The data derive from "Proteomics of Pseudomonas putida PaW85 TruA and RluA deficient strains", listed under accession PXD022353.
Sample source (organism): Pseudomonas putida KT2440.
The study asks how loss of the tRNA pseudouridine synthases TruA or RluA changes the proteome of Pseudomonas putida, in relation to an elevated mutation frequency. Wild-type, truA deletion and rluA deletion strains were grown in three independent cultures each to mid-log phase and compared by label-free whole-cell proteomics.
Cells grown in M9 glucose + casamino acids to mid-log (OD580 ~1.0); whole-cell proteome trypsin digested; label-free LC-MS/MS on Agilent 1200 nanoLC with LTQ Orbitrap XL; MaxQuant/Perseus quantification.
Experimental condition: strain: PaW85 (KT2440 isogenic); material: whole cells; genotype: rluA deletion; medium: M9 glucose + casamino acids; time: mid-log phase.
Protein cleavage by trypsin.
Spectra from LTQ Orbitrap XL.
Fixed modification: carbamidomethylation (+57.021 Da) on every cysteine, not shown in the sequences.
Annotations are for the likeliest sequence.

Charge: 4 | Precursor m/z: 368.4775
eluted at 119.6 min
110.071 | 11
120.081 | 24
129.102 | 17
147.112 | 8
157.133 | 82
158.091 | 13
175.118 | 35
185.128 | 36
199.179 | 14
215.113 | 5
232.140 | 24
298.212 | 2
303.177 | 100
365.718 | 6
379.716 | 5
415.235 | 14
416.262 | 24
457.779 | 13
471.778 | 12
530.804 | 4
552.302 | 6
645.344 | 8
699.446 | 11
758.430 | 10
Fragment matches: 110.071 = imm(H), 157.133 = a2, 158.091 = y1-17, 175.118 = y1, 185.128 = b2, 215.113 = y2-17, 232.140 = y2, 298.212 = b3, 303.177 = y3, 415.235 = b8^2+, 416.262 = y4, 471.778 = b9^2+, 530.804 = y10^2+, 699.446 = y7
ID: AILLSHHGLLIAGR
Confidence: near certain, 99%
PTMs: none
Elemental formula: C67H115N21O16
Monoisotopic mass: 1469.8831 Da
Error: -1.5 ppm
Bond coverage: 10 of 13
Organism: Pseudomonas putida
Precursor neutral mass: 1469.881 Da
Order not fixed by the main ion series: A1-I2, S5-H7